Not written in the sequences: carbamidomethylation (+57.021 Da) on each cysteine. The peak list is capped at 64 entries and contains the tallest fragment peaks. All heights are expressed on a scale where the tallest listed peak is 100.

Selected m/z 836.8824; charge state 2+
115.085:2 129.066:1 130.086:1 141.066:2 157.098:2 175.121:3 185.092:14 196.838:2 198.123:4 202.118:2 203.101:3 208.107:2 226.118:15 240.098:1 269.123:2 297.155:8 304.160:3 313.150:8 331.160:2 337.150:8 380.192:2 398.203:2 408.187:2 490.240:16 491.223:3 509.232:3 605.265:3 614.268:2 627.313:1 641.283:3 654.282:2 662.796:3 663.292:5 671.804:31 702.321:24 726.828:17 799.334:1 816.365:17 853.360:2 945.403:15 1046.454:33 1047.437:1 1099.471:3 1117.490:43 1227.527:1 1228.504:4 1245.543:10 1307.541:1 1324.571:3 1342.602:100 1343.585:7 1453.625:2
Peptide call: TTQPQATENPDWER, almost certain, 99%
PTMs: none
Formula: C70H105N21O27
Intensity explained: 88%
Bond coverage: 12 of 13
Protein: Phosphoinositide phospholipase C (SMACR_05273, A0A8S8ZZP8)
Position in protein: 553-566
Stretches of unproven order: none
Ions assigned: 175.121 = y1 +R, 304.160 = y2 +E, 490.240 = y3 +W, 605.265 = y4 +D, 702.321 = y5 +P, 816.365 = y6 +N, 945.403 = y7 +E, 1046.454 = y8 +T, 1117.490 = y9 +A, 1245.543 = y10 +Q, 1342.602 = y11 +P, 671.804 = y11++, 203.101 = b2 +TT, 331.160 = b3 +Q, 627.313 = b6 +PQA, 799.334 = y6-NH3, 1099.471 = y9-H2O, 1227.527 = y10-H2O, 1228.504 = y10-NH3, 614.268 = y10-H2O++, 662.796 = y11-H2O++, 663.292 = y11-NH3++, 1453.625 = y12-NH3, 726.828 = y12-H2O++, 185.092 = b2-H2O, 313.150 = b3-H2O, 198.123 = internal QP-CO, 226.118 = internal QP, 297.155 = internal PQA, 398.203 = internal PQAT

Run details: Organism(s): Sordaria macrospora. Sample conditions: strain: R19027 (wild type); genotype: wild type; genome: PRJNA391581; material: mycelium; time: 7 days; medium: BMM liquid medium; method: trypsin digestion, pH 8. Proteolysis: trypsin.